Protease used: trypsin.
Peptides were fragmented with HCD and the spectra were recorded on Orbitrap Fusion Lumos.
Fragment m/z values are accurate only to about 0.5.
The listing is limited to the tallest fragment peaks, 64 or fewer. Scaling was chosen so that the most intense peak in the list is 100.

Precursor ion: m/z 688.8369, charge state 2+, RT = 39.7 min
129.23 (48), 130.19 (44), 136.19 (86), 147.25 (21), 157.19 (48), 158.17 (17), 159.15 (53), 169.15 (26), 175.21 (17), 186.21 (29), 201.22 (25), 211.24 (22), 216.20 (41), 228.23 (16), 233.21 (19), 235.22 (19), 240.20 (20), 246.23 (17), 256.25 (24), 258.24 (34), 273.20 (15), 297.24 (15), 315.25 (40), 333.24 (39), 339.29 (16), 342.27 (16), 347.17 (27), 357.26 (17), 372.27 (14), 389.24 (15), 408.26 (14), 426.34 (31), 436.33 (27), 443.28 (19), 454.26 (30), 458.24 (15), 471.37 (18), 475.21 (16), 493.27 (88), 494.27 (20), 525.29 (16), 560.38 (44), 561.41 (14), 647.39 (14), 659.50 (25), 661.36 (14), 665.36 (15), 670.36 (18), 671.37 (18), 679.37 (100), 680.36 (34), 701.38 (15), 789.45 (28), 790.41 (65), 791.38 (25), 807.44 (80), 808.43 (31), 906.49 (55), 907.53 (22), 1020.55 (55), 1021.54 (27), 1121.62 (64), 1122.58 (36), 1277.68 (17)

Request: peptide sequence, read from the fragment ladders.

The precursor ion (m/z 688.8369, charge 2+) has a neutral mass of 1375.659 Da.

For the y series, read from the C-terminus and start from water plus a proton (19.018):
y1 147.25: +128.23 = K/Q
y ion 333.24: +185.99 = a gap that could be W, or A + D, or E + G, or S + V
y ion 493.27: +160.03 = C(+57.02)
y ion 679.37: +186.10 = W
y ion 807.44: +128.07 = K/Q
y ion 906.49: +99.05 = V
y ion 1020.55: +114.06 = N
y ion 1121.62: +101.07 = T
y ion 1277.68: +156.06 = a gap that could be R, or G + V
From the last y ion to the whole peptide (MH+): 98.99 = V

We read the b series from the N-terminus, starting from a proton (1.007):
b ion 157.19: +156.18 = a gap that could be R, or G + V
b ion 256.25: +99.06 = V
b ion 357.26: +101.01 = T
b ion 471.37: +114.11 = N

From b 157.19, y 1277.68 and the neutral mass: 57.20 = G

Combined: VGVTNV(K/Q)WC(cam)(185.99 Da)(K/Q). These steps give only the mass of each gap.

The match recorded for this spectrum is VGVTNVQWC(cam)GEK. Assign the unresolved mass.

185.99: GE, 186.064 by calculation
Whole peptide: calculated 1375.655 Da, measured 1375.659.

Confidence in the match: confident, 99%
Fragment annotation: y5 (679.37), y4 (493.27), y6 (807.44), y9 (1121.62), y8 (1020.55), y7 (906.49), Imm-W (159.15), b2 (157.19), a2 (129.23), y3-H2O (315.25), y3 (333.24), y9 isotope (1122.58), y2-H2O (258.24), y6 isotope (808.43), y6-H2O (789.45), y8 isotope (1021.54), b3 (256.25), y7 isotope (907.53), y1 (147.25), y4 isotope (494.27), a5 (443.28), b5 (471.37), y11 (1277.68), b4 (357.26), a3 (228.23), b4-H2O (339.29), y4-H2O (475.21), y5-H2O (661.36)